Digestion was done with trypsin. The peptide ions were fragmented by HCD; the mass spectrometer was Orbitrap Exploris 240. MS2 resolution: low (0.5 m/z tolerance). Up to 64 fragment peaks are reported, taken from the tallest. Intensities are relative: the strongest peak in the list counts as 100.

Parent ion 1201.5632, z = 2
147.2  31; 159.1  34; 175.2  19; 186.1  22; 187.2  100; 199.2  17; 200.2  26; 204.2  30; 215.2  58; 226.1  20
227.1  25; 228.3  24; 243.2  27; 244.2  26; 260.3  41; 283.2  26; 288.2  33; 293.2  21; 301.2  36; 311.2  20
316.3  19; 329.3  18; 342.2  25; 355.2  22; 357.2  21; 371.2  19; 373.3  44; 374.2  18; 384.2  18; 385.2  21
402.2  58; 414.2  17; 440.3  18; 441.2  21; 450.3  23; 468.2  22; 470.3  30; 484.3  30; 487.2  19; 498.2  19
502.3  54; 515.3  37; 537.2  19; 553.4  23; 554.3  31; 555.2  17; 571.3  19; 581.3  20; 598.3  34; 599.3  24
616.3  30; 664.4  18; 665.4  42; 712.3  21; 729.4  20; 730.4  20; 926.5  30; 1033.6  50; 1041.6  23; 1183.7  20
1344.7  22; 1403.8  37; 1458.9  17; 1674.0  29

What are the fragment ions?
* 147.2 = y1
* 260.3 = y2
* 665.4 = y5
* 1041.6 = y8
* 1344.7 = y11
* 1458.9 = y12
* 1674.0 = y14
* 215.2 = b2
* 316.3 = b3
* 616.3 = b6
* 729.4 = b7
* 484.3 = b5-H2O
* 598.3 = b6-H2O
* 712.3 = b7-NH3
* 187.2 = a2
* 288.2 = a3
* 373.3 = b4 or y3
* 502.3 = b5 or y4
* 926.5 = y7 or b9-H2O

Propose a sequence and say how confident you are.
TITGENINTNGDMDNFYEILK
Confidence: 0.99

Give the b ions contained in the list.
b2, b3, b6 and b7.

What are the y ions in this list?
y1, y2, y5, y8, y11, y12 and y14.

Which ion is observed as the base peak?
m/z 187.2 is assigned as a2, that is, the first 2 residues (TI), charge 1+, minus CO.